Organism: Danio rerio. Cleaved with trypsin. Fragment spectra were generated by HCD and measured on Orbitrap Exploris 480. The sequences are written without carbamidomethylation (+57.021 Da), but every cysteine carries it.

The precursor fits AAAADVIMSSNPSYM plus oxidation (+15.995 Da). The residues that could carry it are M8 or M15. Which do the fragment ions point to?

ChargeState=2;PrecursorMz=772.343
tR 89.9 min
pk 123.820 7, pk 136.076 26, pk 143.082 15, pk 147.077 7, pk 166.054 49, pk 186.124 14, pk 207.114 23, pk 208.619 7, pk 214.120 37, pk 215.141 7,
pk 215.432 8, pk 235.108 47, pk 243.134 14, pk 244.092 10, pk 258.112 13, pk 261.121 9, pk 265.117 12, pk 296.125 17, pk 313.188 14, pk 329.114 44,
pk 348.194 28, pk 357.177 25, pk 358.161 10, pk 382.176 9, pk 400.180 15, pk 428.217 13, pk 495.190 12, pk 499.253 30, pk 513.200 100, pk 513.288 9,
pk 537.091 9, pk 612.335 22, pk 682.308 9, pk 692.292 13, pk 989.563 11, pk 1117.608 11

The modification is located at M15, i.e. AAAADVIMSSNPSYM(+15.99). The ion evidence from y1 at 166.054, y2 at 329.114 and y4 at 513.200 matches a modified M15 and not a modification on M8.

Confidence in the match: 99%
Annotation:
ion	m/z
Imm-Y	136.08
b2	143.08
y1	166.05
a3	186.12
b3	214.12
y2-CH4SO	265.12
y2	329.11
int AADV	357.18
b5-H2O	382.18
b5	400.18
y4-H2O	495.19
b6	499.25
y4	513.20
b7	612.34